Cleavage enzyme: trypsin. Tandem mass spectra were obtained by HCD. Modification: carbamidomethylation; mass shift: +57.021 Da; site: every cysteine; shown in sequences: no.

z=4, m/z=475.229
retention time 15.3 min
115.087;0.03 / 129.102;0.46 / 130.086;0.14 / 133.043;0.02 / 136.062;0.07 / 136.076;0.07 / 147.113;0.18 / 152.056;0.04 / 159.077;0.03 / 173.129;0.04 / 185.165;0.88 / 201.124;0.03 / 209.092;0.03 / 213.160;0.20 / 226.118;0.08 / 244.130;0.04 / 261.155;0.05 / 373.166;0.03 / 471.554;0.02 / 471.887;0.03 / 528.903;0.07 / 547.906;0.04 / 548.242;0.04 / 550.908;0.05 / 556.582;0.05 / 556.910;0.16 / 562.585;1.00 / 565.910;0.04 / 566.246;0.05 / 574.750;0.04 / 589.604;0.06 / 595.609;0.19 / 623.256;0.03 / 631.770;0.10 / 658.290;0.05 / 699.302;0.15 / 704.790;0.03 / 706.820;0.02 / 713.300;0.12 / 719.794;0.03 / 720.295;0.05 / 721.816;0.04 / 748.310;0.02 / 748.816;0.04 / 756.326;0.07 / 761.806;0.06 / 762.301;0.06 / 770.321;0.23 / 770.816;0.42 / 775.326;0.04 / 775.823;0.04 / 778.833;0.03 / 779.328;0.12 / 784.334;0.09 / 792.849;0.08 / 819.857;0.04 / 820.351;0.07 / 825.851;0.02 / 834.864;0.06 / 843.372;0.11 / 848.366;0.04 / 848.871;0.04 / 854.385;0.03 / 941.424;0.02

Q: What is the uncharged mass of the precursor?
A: A neutral mass of 1896.887 Da follows from (m/z − 1.00728) × 4.

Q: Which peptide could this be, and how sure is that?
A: LVTGDRNNSSCRNYNK
Match confidence: 0.99
Also possible: none close

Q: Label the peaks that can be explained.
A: [(129.102, "y1-H2O"), (130.086, "y1-NH3"), (133.043, "C(cam) immonium"), (136.076, "Y immonium"), (147.113, "y1"), (159.077, "internal TG"), (173.129, "internal VT-CO"), (185.165, "a2"), (201.124, "internal VT"), (213.160, "b2"), (244.130, "y2-NH3"), (261.155, "y2"), (471.554, "y11+++"), (471.887, "y11+++ isotope"), (528.903, "y13+++"), (562.585, "y14+++"), (595.609, "y15+++"), (706.820, "y11++"), (784.334, "y13-NH3++"), (792.849, "y13++"), (834.864, "y14-NH3++"), (843.372, "y14++"), (854.385, "y6"), (941.424, "y7")]

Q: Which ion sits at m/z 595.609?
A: The ion y15+++ accounts for m/z 595.609: the last 15 residues (VTGDRNNSSCRNYNK), charge 3+.